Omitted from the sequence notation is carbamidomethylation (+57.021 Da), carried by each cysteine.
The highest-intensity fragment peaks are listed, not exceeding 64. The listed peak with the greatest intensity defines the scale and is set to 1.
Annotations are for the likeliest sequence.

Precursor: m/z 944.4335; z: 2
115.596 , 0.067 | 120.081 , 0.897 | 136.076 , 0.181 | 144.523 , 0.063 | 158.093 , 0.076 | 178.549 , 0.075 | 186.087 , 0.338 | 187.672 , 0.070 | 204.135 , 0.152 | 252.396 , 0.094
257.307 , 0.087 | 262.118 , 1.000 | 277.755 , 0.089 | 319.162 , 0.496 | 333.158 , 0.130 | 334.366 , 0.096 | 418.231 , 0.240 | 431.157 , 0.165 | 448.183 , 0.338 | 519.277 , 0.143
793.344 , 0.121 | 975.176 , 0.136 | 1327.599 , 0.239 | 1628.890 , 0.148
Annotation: 204.135 y2 +GK, 319.162 y3 +N[+0.9840], 418.231 y4 +V, 519.277 y5 +T, 1327.599 y12, 262.118 b2 +FN, 333.158 b3 +A, 448.183 b4 +D, 431.157 b4-NH3, 793.344 b7-H2O, 158.093 NA-CO internal, 186.087 NA internal, 120.081 imm F, 136.076 imm Y
Proposed peptide: FNADISYDENSITVN[+0.9840]GK (prob. 99%)
Elemental formula: C81H122N20O32
Theoretical neutral mass: 1886.8534 Da
Precursor error: -0.5 ppm
Precursor neutral mass: 1886.852 Da
Order not shown by the fragments: F1-N2, S6-I12, G16-K17

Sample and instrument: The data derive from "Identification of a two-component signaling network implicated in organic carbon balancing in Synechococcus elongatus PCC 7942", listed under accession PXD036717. Organism(s): Synechococcus elongatus PCC 7942 = FACHB-805. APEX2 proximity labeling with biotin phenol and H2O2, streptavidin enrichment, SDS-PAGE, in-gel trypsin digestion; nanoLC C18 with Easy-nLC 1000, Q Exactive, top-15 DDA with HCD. Recorded for this sample: strain: PCC 7942; material: cells; genotype: sucrose export strain (CscB-SPS); extract: streptavidin-enriched biotinylated proteins; comparison: ManS-APEX2 bait versus parent strain without fusion. Peptides were generated by digestion with trypsin. Note that the instrument was Q Exactive. The software merged each recognised isotope cluster into one peak at charge 1.